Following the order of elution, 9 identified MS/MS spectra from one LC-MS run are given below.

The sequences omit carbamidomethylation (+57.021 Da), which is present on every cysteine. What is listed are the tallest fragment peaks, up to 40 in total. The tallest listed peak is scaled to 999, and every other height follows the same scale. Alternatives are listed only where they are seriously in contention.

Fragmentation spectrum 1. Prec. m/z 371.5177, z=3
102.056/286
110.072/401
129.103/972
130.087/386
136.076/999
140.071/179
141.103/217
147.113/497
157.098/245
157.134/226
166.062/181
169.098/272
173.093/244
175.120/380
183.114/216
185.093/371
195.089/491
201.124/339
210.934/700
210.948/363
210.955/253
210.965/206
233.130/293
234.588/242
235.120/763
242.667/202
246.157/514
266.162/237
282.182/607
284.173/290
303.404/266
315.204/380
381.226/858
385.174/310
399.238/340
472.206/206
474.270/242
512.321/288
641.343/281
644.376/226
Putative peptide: SPATDPYPHK (prob. 98%)
Elemental formula: C50H73N13O16; Bond coverage: 5 of 9
Fragment ions:
102.056/286 (unknown)
110.072/401 (imm. H)
129.103/972 (y1-H2O)
130.087/386 (y1-NH3)
136.076/999 (imm. Y)
140.071/179 (unknown)
141.103/217 (unknown)
147.113/497 (y1)
157.098/245 (a2)
157.134/226 (unknown)
166.062/181 (unknown)
169.098/272 (unknown)
173.093/244 (unknown)
175.120/380 (unknown)
183.114/216 (unknown)
185.093/371 (b2)
195.089/491 (unknown)
201.124/339 (unknown)
210.934/700 (unknown)
210.948/363 (unknown)
210.955/253 (unknown)
210.965/206 (unknown)
233.130/293 (unknown)
234.588/242 (unknown)
235.120/763 (unknown)
242.667/202 (unknown)
246.157/514 (unknown)
266.162/237 (y2-H2O)
282.182/607 (unknown)
284.173/290 (y2)
303.404/266 (unknown)
315.204/380 (unknown)
381.226/858 (y3)
385.174/310 (int PATD)
399.238/340 (unknown)
472.206/206 (b5)
474.270/242 (unknown)
512.321/288 (unknown)
641.343/281 (y5)
644.376/226 (unknown)

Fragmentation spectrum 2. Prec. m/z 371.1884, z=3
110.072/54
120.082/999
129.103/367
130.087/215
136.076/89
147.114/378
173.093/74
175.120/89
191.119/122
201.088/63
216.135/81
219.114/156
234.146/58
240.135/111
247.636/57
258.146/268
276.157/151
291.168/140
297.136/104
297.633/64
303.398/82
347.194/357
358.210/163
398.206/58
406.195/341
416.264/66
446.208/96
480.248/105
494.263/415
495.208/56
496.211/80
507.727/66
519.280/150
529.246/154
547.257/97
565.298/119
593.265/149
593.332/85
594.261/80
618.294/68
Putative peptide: KEGMTAFAEK (prob. 99%)
Elemental formula: C48H78N12O16S; Bond coverage: 7 of 9
Fragment ions:
110.072/54 (unknown)
120.082/999 (imm. F)
129.103/367 (y1-H2O)
130.087/215 (y1-NH3)
136.076/89 (unknown)
147.114/378 (y1)
173.093/74 (int TA)
175.120/89 (unknown)
191.119/122 (int AF-CO)
201.088/63 (int AE)
216.135/81 (unknown)
219.114/156 (int AF)
234.146/58 (unknown)
240.135/111 (b2-H2O)
247.636/57 (y4(2+))
258.146/268 (b2)
276.157/151 (y2)
291.168/140 (unknown)
297.136/104 (unknown)
297.633/64 (unknown)
303.398/82 (unknown)
347.194/357 (y3)
358.210/163 (unknown)
398.206/58 (unknown)
406.195/341 (unknown)
416.264/66 (unknown)
446.208/96 (b4)
480.248/105 (unknown)
494.263/415 (y4)
495.208/56 (unknown)
496.211/80 (unknown)
507.727/66 (unknown)
519.280/150 (unknown)
529.246/154 (b5-H2O)
547.257/97 (b5)
565.298/119 (y5)
593.265/149 (unknown)
593.332/85 (unknown)
594.261/80 (unknown)
618.294/68 (b6)

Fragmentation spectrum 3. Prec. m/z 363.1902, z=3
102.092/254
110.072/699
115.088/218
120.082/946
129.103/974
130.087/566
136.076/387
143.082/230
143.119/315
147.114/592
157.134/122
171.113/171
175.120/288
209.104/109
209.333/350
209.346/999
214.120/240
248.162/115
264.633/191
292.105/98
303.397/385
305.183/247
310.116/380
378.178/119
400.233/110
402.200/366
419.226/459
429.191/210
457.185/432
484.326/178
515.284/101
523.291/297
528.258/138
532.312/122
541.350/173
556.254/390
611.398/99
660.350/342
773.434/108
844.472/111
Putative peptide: GDHFVLNGTK (prob. 99%)
Elemental formula: C48H74N14O15; Bond coverage: 7 of 9
Fragment ions:
102.092/254 (unknown)
110.072/699 (imm. H)
115.088/218 (unknown)
120.082/946 (imm. F)
129.103/974 (y1-H2O)
130.087/566 (y1-NH3)
136.076/387 (unknown)
143.082/230 (unknown)
143.119/315 (unknown)
147.114/592 (y1)
157.134/122 (unknown)
171.113/171 (unknown)
175.120/288 (unknown)
209.104/109 (unknown)
209.333/350 (unknown)
209.346/999 (unknown)
214.120/240 (unknown)
248.162/115 (y2)
264.633/191 (unknown)
292.105/98 (b3-H2O)
303.397/385 (unknown)
305.183/247 (y3)
310.116/380 (b3)
378.178/119 (unknown)
400.233/110 (unknown)
402.200/366 (y4-NH3)
419.226/459 (y4)
429.191/210 (a4)
457.185/432 (b4)
484.326/178 (unknown)
515.284/101 (y5-NH3)
523.291/297 (unknown)
528.258/138 (a5)
532.312/122 (y5)
541.350/173 (unknown)
556.254/390 (b5)
611.398/99 (unknown)
660.350/342 (unknown)
773.434/108 (unknown)
844.472/111 (unknown)

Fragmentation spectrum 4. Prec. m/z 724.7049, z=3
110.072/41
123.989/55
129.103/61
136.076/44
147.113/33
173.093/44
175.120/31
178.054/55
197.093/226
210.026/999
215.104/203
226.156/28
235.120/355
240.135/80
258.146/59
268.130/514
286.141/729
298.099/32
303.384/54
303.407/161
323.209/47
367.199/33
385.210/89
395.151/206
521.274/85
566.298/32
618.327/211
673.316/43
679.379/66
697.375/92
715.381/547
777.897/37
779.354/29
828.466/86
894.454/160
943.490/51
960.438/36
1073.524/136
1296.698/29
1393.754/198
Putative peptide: [Acetyl]-ATAVPHCPPKQDLPPPGGYK (prob. 99%)
Elemental formula: C98H150N26O28S; Bond coverage: 12 of 19
Fragment ions:
110.072/41 (imm. H)
123.989/55 (unknown)
129.103/61 (y1-H2O)
136.076/44 (imm. Y)
147.113/33 (y1)
173.093/44 (int TA)
175.120/31 (unknown)
178.054/55 (unknown)
197.093/226 (b2-H2O)
210.026/999 (unknown)
215.104/203 (b2)
226.156/28 (int PK)
235.120/355 (int PH)
240.135/80 (unknown)
258.146/59 (a3)
268.130/514 (b3-H2O)
286.141/729 (b3)
298.099/32 (int HC)
303.384/54 (unknown)
303.407/161 (unknown)
323.209/47 (int PPK)
367.199/33 (y3)
385.210/89 (b4)
395.151/206 (int PHC)
521.274/85 (y5)
566.298/32 (int PPKQD)
618.327/211 (y6)
673.316/43 (unknown)
679.379/66 (int PPKQDL)
697.375/92 (y13(2+))
715.381/547 (y7)
777.897/37 (b14(2+))
779.354/29 (b7)
828.466/86 (y8)
894.454/160 (y16(2+))
943.490/51 (y9)
960.438/36 (unknown)
1073.524/136 (unknown)
1296.698/29 (y12)
1393.754/198 (y13)

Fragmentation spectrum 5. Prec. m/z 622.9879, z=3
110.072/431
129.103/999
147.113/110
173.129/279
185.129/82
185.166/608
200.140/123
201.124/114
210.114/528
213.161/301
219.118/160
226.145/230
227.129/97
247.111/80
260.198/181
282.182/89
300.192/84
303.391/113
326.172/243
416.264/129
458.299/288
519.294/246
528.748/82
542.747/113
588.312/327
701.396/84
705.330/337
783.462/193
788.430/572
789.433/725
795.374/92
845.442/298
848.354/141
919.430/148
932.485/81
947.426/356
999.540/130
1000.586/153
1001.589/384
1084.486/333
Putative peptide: FERDDGQVHPLDPTKL (prob. 90%)
Elemental formula: C82H127N23O27; Bond coverage: 5 of 15
Fragment ions:
110.072/431 (imm. H)
129.103/999 (unknown)
147.113/110 (unknown)
173.129/279 (unknown)
185.129/82 (unknown)
185.166/608 (unknown)
200.140/123 (unknown)
201.124/114 (unknown)
210.114/528 (unknown)
213.161/301 (unknown)
219.118/160 (unknown)
226.145/230 (unknown)
227.129/97 (unknown)
247.111/80 (unknown)
260.198/181 (y2)
282.182/89 (unknown)
300.192/84 (unknown)
303.391/113 (unknown)
326.172/243 (int PLD)
416.264/129 (unknown)
458.299/288 (y4)
519.294/246 (unknown)
528.748/82 (unknown)
542.747/113 (b9(2+))
588.312/327 (unknown)
701.396/84 (unknown)
705.330/337 (b12(2+))
783.462/193 (y7)
788.430/572 (unknown)
789.433/725 (unknown)
795.374/92 (b14-H2O(2+))
845.442/298 (unknown)
848.354/141 (b7)
919.430/148 (a8)
932.485/81 (unknown)
947.426/356 (b8)
999.540/130 (unknown)
1000.586/153 (unknown)
1001.589/384 (y9-H2O)
1084.486/333 (b9)

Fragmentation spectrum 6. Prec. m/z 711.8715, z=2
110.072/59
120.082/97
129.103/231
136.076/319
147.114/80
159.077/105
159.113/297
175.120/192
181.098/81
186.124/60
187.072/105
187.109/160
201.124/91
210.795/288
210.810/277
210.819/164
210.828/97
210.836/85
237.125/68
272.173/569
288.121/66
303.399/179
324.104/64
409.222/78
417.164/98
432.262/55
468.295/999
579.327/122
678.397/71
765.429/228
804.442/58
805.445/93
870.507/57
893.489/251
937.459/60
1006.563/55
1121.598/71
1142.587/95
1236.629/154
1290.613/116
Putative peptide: SVDDLQSVAVYAR (prob. 99%)
Elemental formula: C61H99N17O22; Bond coverage: 9 of 12
Fragment ions:
110.072/59 (unknown)
120.082/97 (unknown)
129.103/231 (unknown)
136.076/319 (imm. Y)
147.114/80 (unknown)
159.077/105 (unknown)
159.113/297 (a2)
175.120/192 (y1)
181.098/81 (unknown)
186.124/60 (unknown)
187.072/105 (unknown)
187.109/160 (b2)
201.124/91 (unknown)
210.795/288 (unknown)
210.810/277 (unknown)
210.819/164 (unknown)
210.828/97 (unknown)
210.836/85 (unknown)
237.125/68 (unknown)
272.173/569 (unknown)
288.121/66 (unknown)
303.399/179 (unknown)
324.104/64 (unknown)
409.222/78 (y3)
417.164/98 (b4)
432.262/55 (unknown)
468.295/999 (unknown)
579.327/122 (y5)
678.397/71 (y6)
765.429/228 (y7)
804.442/58 (unknown)
805.445/93 (unknown)
870.507/57 (unknown)
893.489/251 (y8)
937.459/60 (unknown)
1006.563/55 (unknown)
1121.598/71 (y10)
1142.587/95 (unknown)
1236.629/154 (y11)
1290.613/116 (unknown)

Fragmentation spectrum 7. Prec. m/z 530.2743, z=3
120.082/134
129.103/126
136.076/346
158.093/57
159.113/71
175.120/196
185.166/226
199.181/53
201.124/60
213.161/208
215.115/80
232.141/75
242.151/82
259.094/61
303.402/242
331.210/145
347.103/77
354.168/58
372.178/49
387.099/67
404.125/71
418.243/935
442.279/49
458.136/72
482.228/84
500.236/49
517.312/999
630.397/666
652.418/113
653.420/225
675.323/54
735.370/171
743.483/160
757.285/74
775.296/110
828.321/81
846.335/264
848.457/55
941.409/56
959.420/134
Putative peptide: EEIQCDALLVSVGR (prob. 99%)
Elemental formula: C66H113N19O24S; Bond coverage: 11 of 13
Fragment ions:
120.082/134 (unknown)
129.103/126 (unknown)
136.076/346 (unknown)
158.093/57 (y1-NH3)
159.113/71 (unknown)
175.120/196 (y1)
185.166/226 (int LV-CO)
199.181/53 (unknown)
201.124/60 (unknown)
213.161/208 (int LV)
215.115/80 (y2-NH3)
232.141/75 (y2)
242.151/82 (int IQ)
259.094/61 (b2)
303.402/242 (unknown)
331.210/145 (y3)
347.103/77 (int CDA)
354.168/58 (b3-H2O)
372.178/49 (b3)
387.099/67 (unknown)
404.125/71 (int QCD)
418.243/935 (y4)
442.279/49 (unknown)
458.136/72 (unknown)
482.228/84 (b4-H2O)
500.236/49 (b4)
517.312/999 (y5)
630.397/666 (y6)
652.418/113 (unknown)
653.420/225 (unknown)
675.323/54 (unknown)
735.370/171 (unknown)
743.483/160 (y7)
757.285/74 (b6-H2O)
775.296/110 (b6)
828.321/81 (b7-H2O)
846.335/264 (b7)
848.457/55 (unknown)
941.409/56 (b8-H2O)
959.420/134 (b8)

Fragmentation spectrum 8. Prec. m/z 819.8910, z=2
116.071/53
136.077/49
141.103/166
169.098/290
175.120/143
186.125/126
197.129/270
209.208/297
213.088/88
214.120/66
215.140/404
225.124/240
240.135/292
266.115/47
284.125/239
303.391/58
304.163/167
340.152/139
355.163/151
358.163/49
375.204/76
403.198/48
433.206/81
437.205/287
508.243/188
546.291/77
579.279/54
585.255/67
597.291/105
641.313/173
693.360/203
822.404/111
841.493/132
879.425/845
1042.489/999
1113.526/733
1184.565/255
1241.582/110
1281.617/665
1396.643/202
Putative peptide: EIDPAAYGEFLEER (prob. 99%)
Elemental formula: C73H107N17O26; Bond coverage: 12 of 13
Fragment ions:
116.071/53 (unknown)
136.077/49 (imm. Y)
141.103/166 (int PA-CO)
169.098/290 (int PA)
175.120/143 (y1)
186.125/126 (unknown)
197.129/270 (unknown)
209.208/297 (unknown)
213.088/88 (int DP)
214.120/66 (unknown)
215.140/404 (a2)
225.124/240 (b2-H2O)
240.135/292 (int PAA)
266.115/47 (unknown)
284.125/239 (int DPA)
303.391/58 (unknown)
304.163/167 (y2)
340.152/139 (b3-H2O)
355.163/151 (int DPAA)
358.163/49 (b3)
375.204/76 (unknown)
403.198/48 (int PAAY)
433.206/81 (y3)
437.205/287 (b4-H2O)
508.243/188 (b5-H2O)
546.291/77 (y4)
579.279/54 (b6-H2O)
585.255/67 (unknown)
597.291/105 (b6)
641.313/173 (y11(2+))
693.360/203 (y5)
822.404/111 (y6)
841.493/132 (unknown)
879.425/845 (y7)
1042.489/999 (y8)
1113.526/733 (y9)
1184.565/255 (y10)
1241.582/110 (unknown)
1281.617/665 (y11)
1396.643/202 (y12)

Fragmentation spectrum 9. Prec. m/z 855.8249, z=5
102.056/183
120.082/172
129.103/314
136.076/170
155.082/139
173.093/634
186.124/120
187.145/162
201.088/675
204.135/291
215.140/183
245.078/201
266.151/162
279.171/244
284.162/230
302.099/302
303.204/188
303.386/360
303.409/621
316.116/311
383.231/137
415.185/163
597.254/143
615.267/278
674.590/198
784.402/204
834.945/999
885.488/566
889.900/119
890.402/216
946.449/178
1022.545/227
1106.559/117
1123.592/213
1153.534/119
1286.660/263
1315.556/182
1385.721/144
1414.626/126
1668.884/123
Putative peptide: AEDEGLITIEGINGGHVHIDYNCVPSVVYTHPEVAWVGK (prob. 90%)
Elemental formula: C191H288N50O60S; Bond coverage: 11 of 38
Fragment ions:
102.056/183 (imm. E)
120.082/172 (unknown)
129.103/314 (y1-H2O)
136.076/170 (imm. Y)
155.082/139 (unknown)
173.093/634 (a2)
186.124/120 (y2-H2O)
187.145/162 (int IT-CO)
201.088/675 (b2)
204.135/291 (y2)
215.140/183 (int IT)
245.078/201 (int ED)
266.151/162 (int VPS-H2O)
279.171/244 (unknown)
284.162/230 (int VPS)
302.099/302 (int DEG)
303.204/188 (y3)
303.386/360 (unknown)
303.409/621 (unknown)
316.116/311 (b3)
383.231/137 (int VPSV)
415.185/163 (int DEGL)
597.254/143 (b6-H2O)
615.267/278 (b6)
674.590/198 (unknown)
784.402/204 (unknown)
834.945/999 (y15(2+))
885.488/566 (y8)
889.900/119 (unknown)
890.402/216 (unknown)
946.449/178 (unknown)
1022.545/227 (y9)
1106.559/117 (y10-NH3)
1123.592/213 (y10)
1153.534/119 (unknown)
1286.660/263 (y11)
1315.556/182 (unknown)
1385.721/144 (y12)
1414.626/126 (unknown)
1668.884/123 (y15)

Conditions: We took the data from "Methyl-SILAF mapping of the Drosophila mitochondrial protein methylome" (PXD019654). Species of origin: Drosophila melanogaster. Protease used: trypsin. MS/MS fragmentation: HCD.